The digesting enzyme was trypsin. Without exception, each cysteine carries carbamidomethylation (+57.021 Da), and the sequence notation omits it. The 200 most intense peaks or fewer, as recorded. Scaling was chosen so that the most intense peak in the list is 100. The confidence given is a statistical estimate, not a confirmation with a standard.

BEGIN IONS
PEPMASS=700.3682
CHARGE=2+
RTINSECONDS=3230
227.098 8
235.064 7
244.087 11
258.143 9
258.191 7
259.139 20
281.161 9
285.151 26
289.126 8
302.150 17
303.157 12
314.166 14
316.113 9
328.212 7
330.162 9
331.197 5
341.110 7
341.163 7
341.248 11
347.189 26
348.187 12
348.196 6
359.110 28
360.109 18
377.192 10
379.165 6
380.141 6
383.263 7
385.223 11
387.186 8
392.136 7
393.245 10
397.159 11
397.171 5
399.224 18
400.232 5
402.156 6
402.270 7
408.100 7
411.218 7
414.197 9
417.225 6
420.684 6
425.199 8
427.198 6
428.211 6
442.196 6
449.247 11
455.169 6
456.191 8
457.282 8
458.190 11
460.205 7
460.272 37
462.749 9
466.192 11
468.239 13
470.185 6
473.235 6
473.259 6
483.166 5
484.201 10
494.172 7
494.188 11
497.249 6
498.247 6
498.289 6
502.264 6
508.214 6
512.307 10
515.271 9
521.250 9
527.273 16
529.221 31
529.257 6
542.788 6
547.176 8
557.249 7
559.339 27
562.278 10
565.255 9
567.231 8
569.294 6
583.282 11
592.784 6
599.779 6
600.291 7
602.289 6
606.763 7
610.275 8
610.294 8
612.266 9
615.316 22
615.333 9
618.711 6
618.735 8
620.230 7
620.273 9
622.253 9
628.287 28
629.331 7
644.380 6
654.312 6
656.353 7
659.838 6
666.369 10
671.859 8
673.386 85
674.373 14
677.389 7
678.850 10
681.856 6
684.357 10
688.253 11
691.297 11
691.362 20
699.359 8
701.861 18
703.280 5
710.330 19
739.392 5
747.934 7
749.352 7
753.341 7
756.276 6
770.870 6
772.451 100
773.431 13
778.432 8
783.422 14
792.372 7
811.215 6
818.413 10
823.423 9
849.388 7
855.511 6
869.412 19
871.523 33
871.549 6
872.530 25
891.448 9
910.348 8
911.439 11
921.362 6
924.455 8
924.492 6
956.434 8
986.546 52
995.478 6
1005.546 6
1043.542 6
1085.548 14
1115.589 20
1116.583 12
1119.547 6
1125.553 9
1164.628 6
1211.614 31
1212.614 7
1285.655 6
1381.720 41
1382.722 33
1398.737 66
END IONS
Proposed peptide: GLNEDVVNVLAEK (99%)
Mods: none
Molecular formula: C60H102N16O22
Precursor error: -9.7 ppm
Explained intensity: 35%
Backbone bonds with an ion: 10 of 12
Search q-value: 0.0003
Peptide ends: one end was not made by the enzyme
Residues the ladder does not order: A11-K13
Fragment assignments: 258.143 y2-H2O, 285.151 b3, 314.166 internal DVV, 330.162 y3-NH3, 347.189 y3, 397.171 b4-NH3, 414.197 b4, 428.211 internal DVVN, 460.272 y4, 529.221 b5, 559.339 y5, 600.291 a6, 610.275 b6-H2O, 615.316 y11^2+, 628.287 b6, 656.353 y6-NH3, 671.859 y12^2+, 673.386 y6, 691.362 parent-H2O^2+, 710.330 b7-NH3, 772.451 y7, 871.523 y8, 872.530 y8 iso1, 986.546 y9, 1115.589 y10, 1116.583 y10 iso1, 1211.614 y11-H2O, 1212.614 y11-H2O iso1